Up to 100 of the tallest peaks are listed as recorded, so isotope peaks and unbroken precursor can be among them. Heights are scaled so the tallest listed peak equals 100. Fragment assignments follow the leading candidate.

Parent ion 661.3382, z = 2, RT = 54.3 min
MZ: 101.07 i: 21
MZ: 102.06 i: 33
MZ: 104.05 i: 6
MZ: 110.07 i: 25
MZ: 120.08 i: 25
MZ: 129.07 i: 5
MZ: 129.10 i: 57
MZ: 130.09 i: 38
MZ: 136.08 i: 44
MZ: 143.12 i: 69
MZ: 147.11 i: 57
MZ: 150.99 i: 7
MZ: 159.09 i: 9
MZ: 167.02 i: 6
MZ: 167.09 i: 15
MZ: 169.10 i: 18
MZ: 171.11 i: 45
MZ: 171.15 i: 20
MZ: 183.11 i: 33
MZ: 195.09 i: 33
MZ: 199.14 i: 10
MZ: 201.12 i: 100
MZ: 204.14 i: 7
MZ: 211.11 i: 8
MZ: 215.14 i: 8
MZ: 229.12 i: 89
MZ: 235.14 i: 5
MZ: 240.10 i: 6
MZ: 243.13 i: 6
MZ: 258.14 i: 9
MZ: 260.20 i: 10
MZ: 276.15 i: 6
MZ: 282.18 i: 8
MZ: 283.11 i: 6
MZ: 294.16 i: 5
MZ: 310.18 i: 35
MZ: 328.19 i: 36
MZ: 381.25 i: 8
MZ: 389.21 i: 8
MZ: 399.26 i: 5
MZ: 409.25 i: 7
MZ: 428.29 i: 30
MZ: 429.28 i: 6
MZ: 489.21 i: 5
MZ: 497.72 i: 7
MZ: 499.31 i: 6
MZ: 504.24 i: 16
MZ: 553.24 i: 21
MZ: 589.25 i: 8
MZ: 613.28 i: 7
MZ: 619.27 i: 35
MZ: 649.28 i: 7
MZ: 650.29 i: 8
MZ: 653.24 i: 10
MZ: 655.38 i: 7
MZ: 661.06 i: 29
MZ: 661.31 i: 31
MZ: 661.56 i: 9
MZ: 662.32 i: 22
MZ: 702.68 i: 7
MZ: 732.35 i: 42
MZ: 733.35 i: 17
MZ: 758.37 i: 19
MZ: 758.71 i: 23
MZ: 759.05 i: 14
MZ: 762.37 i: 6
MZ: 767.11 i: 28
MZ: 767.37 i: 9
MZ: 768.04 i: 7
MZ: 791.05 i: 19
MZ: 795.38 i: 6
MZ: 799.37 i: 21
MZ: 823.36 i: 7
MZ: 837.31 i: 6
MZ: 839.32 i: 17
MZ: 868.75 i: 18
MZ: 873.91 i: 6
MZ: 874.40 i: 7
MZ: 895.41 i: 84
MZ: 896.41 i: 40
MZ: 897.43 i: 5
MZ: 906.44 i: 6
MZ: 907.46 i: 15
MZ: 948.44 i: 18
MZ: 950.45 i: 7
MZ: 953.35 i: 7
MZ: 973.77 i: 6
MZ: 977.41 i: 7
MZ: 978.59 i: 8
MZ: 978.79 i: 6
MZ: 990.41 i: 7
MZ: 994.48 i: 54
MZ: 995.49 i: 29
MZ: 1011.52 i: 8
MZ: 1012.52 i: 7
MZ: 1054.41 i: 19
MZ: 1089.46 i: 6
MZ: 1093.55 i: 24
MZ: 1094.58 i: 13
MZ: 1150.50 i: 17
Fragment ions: y(1) (147.11), y(3) (389.21), y(4) (504.24), y(5) (619.27), y(6) (732.35), y(7) (895.41), y(8) (994.48), y(9) (1093.55), b(2) (229.12), b(3) (328.19), y(1)-H2O (129.10), y(1)-NH3 (130.09), y(2)-NH3 (258.14), b(2)-H2O (211.11), b(3)-H2O (310.18), b(4)-H2O (409.25), a(1) (102.06), a(2) (201.12), internal VV-CO (171.15), internal VV (199.14), Imm-Q (101.07), Imm-Y (136.08), y(6) iso1 (733.35), y(7) iso1 (896.41), y(8) iso1 (995.49)
Peptide: EVVVYLDDNQK, probability 99%
Chemical formula: C58H92N14O21; Calculated mass: 1320.6561 Da; Mass error: +4.3 ppm; From protein: Nuclear pore complex protein Nup98-Nup96 (NUP98, P52948); Taxon: Homo sapiens; Neutral mass: 1320.662 Da; Stretches of unproven order: E1-V2, N9-Q10

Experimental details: Sample: Homo sapiens. Experimental condition: method: Q Exactive, LC-MS/MS. Proteins were proteolysed with trypsin. Fragmentation type: HCD.